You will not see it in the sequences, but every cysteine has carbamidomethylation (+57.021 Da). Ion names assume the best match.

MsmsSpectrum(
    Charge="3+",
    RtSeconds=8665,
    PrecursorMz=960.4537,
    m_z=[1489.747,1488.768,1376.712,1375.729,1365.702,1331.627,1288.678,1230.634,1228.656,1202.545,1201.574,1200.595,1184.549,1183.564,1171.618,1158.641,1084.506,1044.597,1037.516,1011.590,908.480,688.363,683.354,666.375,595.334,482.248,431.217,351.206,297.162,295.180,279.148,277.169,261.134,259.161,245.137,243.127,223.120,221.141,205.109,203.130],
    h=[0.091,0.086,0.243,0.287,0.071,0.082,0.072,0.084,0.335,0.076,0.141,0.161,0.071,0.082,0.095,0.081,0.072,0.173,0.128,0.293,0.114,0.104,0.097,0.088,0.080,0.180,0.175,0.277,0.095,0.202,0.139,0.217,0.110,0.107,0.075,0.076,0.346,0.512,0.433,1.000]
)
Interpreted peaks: 351.206 is y3; 482.248 is y4; 1200.595 is y10; 1201.574 is b11; 1037.516 is y9; 908.480 is y8; 666.375 is y6; 1183.564 is b11-H2O; 1331.627 is y11; 595.334 is y5; 1084.506 is b10-H2O; 1184.549 is b11-NH3
What it could be:
1) FNSFAEGTFTVFAEMYENQALMFGK (confidence 0.90)
Mods: none; Share of listed intensity explained: 21%; Bonds covered: 9 of 24; From protein: Myoferlin (MYOF, Q9NZM1); Residues: 849-873; Residues the ladder does not order: F1-V11, F12-E14, N18-Q19, F23-K25

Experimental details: Material from Homo sapiens was analysed. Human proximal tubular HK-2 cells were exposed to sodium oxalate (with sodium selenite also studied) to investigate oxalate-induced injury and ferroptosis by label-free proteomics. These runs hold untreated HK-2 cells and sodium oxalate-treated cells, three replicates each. The sample: strain: HK-2; material: cells. Digest: trypsin. Fragmentation was carried out by HCD, with Q Exactive as the instrument.